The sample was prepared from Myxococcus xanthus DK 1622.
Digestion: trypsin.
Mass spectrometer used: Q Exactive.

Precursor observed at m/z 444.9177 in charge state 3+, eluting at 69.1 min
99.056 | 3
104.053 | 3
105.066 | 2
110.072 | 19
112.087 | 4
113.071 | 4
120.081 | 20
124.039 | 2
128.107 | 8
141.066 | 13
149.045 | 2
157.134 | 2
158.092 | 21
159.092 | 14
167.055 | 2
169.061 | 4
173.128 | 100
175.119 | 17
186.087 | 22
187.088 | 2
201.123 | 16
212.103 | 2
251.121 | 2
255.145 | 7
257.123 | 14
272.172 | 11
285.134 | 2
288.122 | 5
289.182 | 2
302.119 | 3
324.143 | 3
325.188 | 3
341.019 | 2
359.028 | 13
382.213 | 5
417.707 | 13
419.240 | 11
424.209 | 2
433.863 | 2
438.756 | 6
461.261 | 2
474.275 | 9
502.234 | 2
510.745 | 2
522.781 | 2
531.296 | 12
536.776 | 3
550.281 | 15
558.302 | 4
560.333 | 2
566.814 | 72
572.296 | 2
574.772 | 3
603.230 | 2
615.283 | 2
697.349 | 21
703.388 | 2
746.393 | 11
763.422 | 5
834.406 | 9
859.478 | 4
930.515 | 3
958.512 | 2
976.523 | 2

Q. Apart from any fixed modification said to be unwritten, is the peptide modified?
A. No reportable modification.

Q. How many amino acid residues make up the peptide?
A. Its length is 12 residues.

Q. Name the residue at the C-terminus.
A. That is arginine (R).

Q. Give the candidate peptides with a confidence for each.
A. {"SIANALGEVFRR": 0.99}

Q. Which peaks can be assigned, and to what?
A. y1 (175.119) | y4^2+ (289.182) | y6 (763.422) | y6^2+ (382.213) | y7^2+ (438.756) | y8^2+ (474.275) | y9^2+ (531.296) | y10^2+ (566.814) | b2 (201.123) | y1-NH3 (158.092) | y3-NH3 (461.261) | y4-NH3 (560.333) | y6-NH3 (746.393) | y7-NH3 (859.478) | y8-NH3 (930.515) | y9-NH3^2+ (522.781) | y10-NH3^2+ (558.302) | a2 (173.128) | internal ANA (257.123) | imm. R-NH3 (112.087) | imm. F (120.081)
Looks chimeric with: NAGAWHFMFPR [z=3] - b2 (186.087) | y2 (272.172) | y3 (419.240) | y4 (550.281) | y5 (697.349) | y6 (834.406)